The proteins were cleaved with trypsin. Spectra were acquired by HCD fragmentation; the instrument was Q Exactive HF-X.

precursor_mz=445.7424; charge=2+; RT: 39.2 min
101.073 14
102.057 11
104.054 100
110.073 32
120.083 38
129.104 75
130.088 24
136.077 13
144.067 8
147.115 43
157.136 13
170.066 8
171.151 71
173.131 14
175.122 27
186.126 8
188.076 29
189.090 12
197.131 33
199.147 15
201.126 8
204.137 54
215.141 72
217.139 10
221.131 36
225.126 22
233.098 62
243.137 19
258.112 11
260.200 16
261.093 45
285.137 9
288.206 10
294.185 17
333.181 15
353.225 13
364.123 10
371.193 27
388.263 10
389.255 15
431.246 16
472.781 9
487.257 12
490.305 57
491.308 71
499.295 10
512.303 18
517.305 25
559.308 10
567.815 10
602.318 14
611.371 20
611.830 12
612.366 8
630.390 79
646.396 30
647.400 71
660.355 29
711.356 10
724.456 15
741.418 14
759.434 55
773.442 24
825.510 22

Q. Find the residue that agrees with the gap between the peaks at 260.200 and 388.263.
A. The observed gap, 128.063, agrees with the residue mass of glutamine (Q), 128.059.

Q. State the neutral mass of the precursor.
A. A neutral mass of 889.470 Da follows from (m/z − 1.00728) × 2.

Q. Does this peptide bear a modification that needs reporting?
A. None to report.

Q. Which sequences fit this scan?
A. MEIEQLK (firm, 98%)

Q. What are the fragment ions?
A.
m/z 147.115: y1
m/z 260.200: y2
m/z 388.263: y3
m/z 517.305: y4
m/z 630.390: y5
m/z 759.434: y6
m/z 261.093: b2
m/z 129.104: y1-H2O
m/z 130.088: y1-NH3
m/z 499.295: y4-H2O
m/z 741.418: y6-H2O
m/z 233.098: a2
m/z 101.073: Imm-Q
m/z 102.057: Imm-E
m/z 104.054: Imm-M
Another precursor seems to contribute: VVDTM[Oxidation]ITQHFK (3+, m/z 445.57): b2 199.147, y2 294.185, y3 431.246, y4 559.308, y5 660.355, y6 773.442